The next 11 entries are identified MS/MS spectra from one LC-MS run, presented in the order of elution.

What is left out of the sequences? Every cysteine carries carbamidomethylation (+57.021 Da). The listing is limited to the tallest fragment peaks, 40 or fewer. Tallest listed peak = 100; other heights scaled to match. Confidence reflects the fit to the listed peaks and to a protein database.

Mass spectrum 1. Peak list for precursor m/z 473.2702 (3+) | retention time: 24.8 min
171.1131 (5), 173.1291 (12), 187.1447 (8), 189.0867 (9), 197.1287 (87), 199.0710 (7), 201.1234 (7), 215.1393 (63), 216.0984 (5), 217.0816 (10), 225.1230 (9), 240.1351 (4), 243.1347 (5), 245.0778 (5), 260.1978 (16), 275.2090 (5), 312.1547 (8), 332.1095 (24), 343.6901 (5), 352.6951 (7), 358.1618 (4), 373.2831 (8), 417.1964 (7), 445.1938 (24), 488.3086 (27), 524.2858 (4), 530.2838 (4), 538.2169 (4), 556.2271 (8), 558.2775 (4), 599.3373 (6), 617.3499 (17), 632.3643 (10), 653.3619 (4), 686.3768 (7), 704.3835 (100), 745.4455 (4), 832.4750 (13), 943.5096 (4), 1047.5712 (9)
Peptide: LGSISQSIDEIKK
Confidence: high, 90%
Other possibilities: n/a
Mods: none; Theoretical neutral mass: 1416.7824 Da; Precursor mass error: +4.5 ppm; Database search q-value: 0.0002
Annotation: y7 832.4750, y5 632.3643, y9 1047.5712, b2 171.1131, y2 275.2090, y6 745.4455, y8-NH3 943.5096, y9++ 524.2858, b3-H2O 240.1351
Probably co-isolated: EISEDLIK (2+, m/z 473.76): b2 243.1347, y2 260.1978, y3 373.2831, y4 488.3086, y5 617.3499, y6 704.3835

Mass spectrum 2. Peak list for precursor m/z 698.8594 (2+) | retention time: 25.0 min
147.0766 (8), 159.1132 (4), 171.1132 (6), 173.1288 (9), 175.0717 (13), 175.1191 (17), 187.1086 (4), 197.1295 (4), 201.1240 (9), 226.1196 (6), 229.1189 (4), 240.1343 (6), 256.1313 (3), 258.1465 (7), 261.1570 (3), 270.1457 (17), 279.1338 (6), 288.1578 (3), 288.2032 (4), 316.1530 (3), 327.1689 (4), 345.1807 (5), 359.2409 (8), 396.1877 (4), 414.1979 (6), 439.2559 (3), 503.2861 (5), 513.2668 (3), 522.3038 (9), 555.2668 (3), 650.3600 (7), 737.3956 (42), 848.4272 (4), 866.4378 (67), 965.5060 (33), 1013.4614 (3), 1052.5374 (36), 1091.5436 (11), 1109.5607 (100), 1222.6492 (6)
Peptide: SSIGSVESQYAIR
Confidence: very high, 99%
Other possibilities: n/a
Mods: none; Theoretical neutral mass: 1395.6994 Da; Precursor mass error: +3.5 ppm; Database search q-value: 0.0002
Annotation: y10 1109.5607, y7 866.4378, y6 737.3956, y9 1052.5374, y8 965.5060, y1 175.1191, b3-H2O 270.1457, b2 175.0717, y10-H2O 1091.5436, y4 522.3038, internal SI 201.1240, internal SI-CO 173.1288, a2 147.0766, y3 359.2409, y5 650.3600, internal SIG 258.1465, internal SIG-H2O 240.1343, y11 1222.6492, b5-H2O 414.1979, internal IG 171.1132, b4 345.1807, internal SV 187.1086, y2 288.2032, y7-H2O 848.4272, internal SV-CO 159.1132, internal VE 229.1189, b4-H2O 327.1689, b6-H2O 513.2668, internal SVE 316.1530, b3 288.1578

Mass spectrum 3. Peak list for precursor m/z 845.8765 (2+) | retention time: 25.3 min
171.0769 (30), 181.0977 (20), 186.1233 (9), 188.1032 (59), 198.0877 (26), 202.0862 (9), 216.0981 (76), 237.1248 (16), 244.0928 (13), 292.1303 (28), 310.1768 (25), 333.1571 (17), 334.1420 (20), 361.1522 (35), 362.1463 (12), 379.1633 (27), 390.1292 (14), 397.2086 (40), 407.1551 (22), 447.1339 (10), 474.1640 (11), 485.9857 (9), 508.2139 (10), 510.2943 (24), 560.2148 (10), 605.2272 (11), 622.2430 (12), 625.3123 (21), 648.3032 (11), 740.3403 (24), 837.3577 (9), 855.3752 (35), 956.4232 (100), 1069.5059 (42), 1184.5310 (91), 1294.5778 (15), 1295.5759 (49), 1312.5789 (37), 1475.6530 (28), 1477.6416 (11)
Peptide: NTYQDITDDDLSYK
Confidence: very high, 99%
Other possibilities: n/a
Mods: none; Theoretical neutral mass: 1689.7370 Da; Precursor mass error: +0.9 ppm; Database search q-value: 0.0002
Annotation: y8 956.4232, y10 1184.5310, b2 216.0981, a2 188.1032, y11-NH3 1295.5759, y9 1069.5059, y3 397.2086, y11 1312.5789, y7 855.3752, b3-H2O 361.1522, y12 1475.6530, internal YQ 292.1303, b3 379.1633, b2-H2O 198.0877, y2 310.1768, y6 740.3403, y4 510.2943, internal YQD 407.1551, y11-H2O 1294.5778, internal QD 244.0928, b5 622.2430, b5-NH3 605.2272, internal TDDD 447.1339, precursor-NH3++ 837.3577

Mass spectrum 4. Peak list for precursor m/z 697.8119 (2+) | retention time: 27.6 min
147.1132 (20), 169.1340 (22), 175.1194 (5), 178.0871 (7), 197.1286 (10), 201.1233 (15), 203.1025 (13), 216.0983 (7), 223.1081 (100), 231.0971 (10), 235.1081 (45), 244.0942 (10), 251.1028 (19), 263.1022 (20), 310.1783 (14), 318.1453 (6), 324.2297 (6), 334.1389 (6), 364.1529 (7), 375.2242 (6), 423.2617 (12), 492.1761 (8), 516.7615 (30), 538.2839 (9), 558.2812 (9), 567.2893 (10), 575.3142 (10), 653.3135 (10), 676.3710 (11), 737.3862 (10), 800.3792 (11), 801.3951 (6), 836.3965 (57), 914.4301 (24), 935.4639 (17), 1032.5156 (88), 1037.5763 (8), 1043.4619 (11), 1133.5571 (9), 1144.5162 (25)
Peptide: SYTENFDDLYK
Confidence: very high, 99%
Other possibilities: n/a
Mods: none; Theoretical neutral mass: 1393.6038 Da; Precursor mass error: +3.9 ppm; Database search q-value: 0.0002
Annotation: a2 223.1081, y9 1144.5162, y7 914.4301, y1 147.1132, b2 251.1028, y2 310.1783, y3 423.2617, y8 1043.4619, y6 800.3792, y5 653.3135, y4 538.2839, internal NFDD 492.1761, b3-H2O 334.1389

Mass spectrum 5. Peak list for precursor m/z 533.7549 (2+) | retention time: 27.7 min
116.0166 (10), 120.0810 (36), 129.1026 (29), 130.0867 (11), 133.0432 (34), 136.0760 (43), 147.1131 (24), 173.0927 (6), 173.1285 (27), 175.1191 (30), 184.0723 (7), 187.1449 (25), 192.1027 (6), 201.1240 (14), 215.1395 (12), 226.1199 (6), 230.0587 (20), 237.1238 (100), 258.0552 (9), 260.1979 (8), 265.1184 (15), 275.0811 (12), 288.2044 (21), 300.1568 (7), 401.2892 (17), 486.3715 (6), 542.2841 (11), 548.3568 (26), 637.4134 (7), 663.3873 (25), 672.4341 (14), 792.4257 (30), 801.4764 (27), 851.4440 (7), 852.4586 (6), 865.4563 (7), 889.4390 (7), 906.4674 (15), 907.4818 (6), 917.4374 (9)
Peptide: CNEDFLLR
Confidence: very high, 99%
Other possibilities: n/a
Mods: only the fixed ones; Theoretical neutral mass: 1065.4913 Da; Precursor mass error: +3.7 ppm; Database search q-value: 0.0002
Annotation: immonium F 120.0810, a1 133.0432, y6 792.4257, y1 175.1191, y4 548.3568, y5 663.3873, y2 288.2044, y3 401.2892, y7 906.4674, b2 275.0811, b2-NH3 258.0552, y7-NH3 889.4390

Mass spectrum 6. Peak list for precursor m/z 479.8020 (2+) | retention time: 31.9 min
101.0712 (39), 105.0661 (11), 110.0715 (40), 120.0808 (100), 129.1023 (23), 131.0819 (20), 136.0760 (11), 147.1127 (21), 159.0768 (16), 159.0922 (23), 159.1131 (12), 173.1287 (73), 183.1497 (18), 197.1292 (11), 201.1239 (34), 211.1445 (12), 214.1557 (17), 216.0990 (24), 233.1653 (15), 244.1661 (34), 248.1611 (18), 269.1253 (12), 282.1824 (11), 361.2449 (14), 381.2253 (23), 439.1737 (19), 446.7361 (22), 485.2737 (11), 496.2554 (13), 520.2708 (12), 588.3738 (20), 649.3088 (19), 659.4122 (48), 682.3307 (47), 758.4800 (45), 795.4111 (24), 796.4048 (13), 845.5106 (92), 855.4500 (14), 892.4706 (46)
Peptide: ISVANLLTK
Confidence: very high, 99%
Other possibilities: n/a
Mods: none; Theoretical neutral mass: 957.5859 Da; Precursor mass error: +3.7 ppm; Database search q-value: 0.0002
Annotation: y8 845.5106, a2 173.1287, y6 659.4122, y7 758.4800, b2 201.1239, y1-H2O 129.1023, y1 147.1127, y5 588.3738, y2 248.1611, y3 361.2449, b3-H2O 282.1824, b5 485.2737
Probably co-isolated: ASQIFPLWDHPK (3+, m/z 480.26): b2 159.0768, y2 244.1661, y3 381.2253, y4 496.2554, y5 682.3307, y6 795.4111, y7 892.4706

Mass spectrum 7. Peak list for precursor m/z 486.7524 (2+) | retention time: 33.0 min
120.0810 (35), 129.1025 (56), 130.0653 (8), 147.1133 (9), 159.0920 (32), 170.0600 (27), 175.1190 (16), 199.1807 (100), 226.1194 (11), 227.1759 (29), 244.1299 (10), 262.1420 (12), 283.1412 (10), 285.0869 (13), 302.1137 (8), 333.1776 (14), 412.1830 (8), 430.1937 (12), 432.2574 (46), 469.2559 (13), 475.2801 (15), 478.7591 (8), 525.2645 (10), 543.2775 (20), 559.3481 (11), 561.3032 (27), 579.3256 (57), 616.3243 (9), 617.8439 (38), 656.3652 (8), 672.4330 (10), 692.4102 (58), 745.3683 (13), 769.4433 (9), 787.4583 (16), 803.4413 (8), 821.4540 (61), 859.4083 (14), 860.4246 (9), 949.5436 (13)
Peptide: LNEFFFR
Confidence: high, 90%
Other possibilities: n/a
Mods: none; Theoretical neutral mass: 971.4865 Da; Precursor mass error: +3.8 ppm; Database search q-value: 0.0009
Annotation: immonium F 120.0810, y1 175.1190, y6 859.4083, y5 745.3683, y3 469.2559, y4 616.3243
Probably co-isolated: WDILIADK (2+, m/z 487.27): y1 147.1133, y2 262.1420, b2 302.1137, y3 333.1776, y5 559.3481, y6 672.4330, y7 787.4583

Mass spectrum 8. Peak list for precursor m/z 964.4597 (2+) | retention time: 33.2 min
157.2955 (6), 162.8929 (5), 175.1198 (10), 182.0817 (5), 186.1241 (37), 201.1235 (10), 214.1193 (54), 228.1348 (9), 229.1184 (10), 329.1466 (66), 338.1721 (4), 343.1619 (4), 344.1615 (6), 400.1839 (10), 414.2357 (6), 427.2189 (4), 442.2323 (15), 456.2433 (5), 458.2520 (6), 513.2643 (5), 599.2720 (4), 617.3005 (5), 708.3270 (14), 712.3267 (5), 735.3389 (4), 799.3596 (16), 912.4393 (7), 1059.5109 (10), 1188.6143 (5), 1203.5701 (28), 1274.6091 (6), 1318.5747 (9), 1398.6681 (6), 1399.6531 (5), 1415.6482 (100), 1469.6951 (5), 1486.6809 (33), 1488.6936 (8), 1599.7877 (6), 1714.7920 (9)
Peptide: NVDIAPDGSFISSTSFDR
Confidence: very high, 99%
Other possibilities: n/a
Mods: none; Theoretical neutral mass: 1926.8959 Da; Precursor mass error: +4.6 ppm; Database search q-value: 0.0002
Annotation: y13 1415.6482, b3 329.1466, b2 214.1193, a2 186.1241, y14 1486.6809, y11 1203.5701, y7 799.3596, b4 442.2323, y13++ 708.3270, y1 175.1198, internal DI 229.1184, internal IS 201.1235, y9 1059.5109, y16 1714.7920, y8 912.4393, y15 1599.7877, a4 414.2357, b5 513.2643, y6 712.3267, y14-NH3++ 735.3389

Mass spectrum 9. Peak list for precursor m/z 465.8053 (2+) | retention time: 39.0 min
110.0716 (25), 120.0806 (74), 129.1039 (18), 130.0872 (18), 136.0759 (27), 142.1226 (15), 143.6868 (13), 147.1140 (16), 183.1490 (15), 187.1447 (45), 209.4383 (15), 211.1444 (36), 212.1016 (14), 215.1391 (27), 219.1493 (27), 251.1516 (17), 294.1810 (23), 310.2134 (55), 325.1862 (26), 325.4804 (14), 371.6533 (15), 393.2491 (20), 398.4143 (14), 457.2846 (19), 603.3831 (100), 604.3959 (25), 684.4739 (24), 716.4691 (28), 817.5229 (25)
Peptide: LTIPLVFK
Confidence: very high, 99%
Other possibilities: n/a
Mods: none; Theoretical neutral mass: 929.5950 Da; Precursor mass error: +1.1 ppm; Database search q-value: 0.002
Annotation: y5 603.3831, immonium F 120.0806, b3-H2O 310.2134, a2 187.1447, internal IP 211.1444, y6 716.4691, b2 215.1391, y7 817.5229, y2 294.1810, y3 393.2491, y1-NH3 130.0872, y1-H2O 129.1039, y1 147.1140, internal IP-CO 183.1490

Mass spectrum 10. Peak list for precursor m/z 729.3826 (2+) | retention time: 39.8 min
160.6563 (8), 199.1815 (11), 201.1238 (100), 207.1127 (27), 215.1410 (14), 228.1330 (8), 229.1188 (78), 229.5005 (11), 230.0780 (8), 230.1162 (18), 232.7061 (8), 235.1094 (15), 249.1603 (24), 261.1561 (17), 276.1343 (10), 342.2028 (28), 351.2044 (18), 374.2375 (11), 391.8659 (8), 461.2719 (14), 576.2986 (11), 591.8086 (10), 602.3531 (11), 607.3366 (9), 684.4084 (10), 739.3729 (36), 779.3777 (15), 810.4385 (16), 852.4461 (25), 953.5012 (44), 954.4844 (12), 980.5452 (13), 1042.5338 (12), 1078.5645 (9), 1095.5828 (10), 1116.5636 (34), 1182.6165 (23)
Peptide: DILYTIYDSLNK
Confidence: very high, 99%
Other possibilities: n/a
Mods: none; Theoretical neutral mass: 1456.7450 Da; Precursor mass error: +3.9 ppm; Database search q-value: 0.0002
Annotation: a2 201.1238, b2 229.1188, y8 953.5012, y9 1116.5636, b3 342.2028, y7 852.4461, y2 261.1561, internal TI 215.1410, y4 461.2719, y3 374.2375, y5 576.2986, internal LN 228.1330

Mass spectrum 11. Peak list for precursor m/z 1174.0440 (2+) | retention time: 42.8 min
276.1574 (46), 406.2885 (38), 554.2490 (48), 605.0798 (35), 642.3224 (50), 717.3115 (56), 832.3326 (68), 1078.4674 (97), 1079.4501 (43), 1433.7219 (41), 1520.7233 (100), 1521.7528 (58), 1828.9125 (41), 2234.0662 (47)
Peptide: FSSYDNISELIFVDYYDEK
Confidence: high, 90%
Other possibilities: n/a
Mods: none; Theoretical neutral mass: 2346.0580 Da; Precursor mass error: +6.6 ppm; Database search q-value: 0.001
Annotation: y12 1520.7233, y8 1078.4674, y6 832.3326, y5 717.3115, y4 554.2490, y2 276.1574

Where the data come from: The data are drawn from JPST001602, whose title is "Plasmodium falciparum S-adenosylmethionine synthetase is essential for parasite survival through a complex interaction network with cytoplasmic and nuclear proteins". Sample conditions: organism: Plasmodium falciparum; strain: NF54; extract: streptavidin pull-down of biotinylated proteins; method: nanoLC-MS/MS Orbitrap Exploris 480 DDA positive mode. The protein sample was treated with trypsin for digestion. Peptide fragmentation: HCD.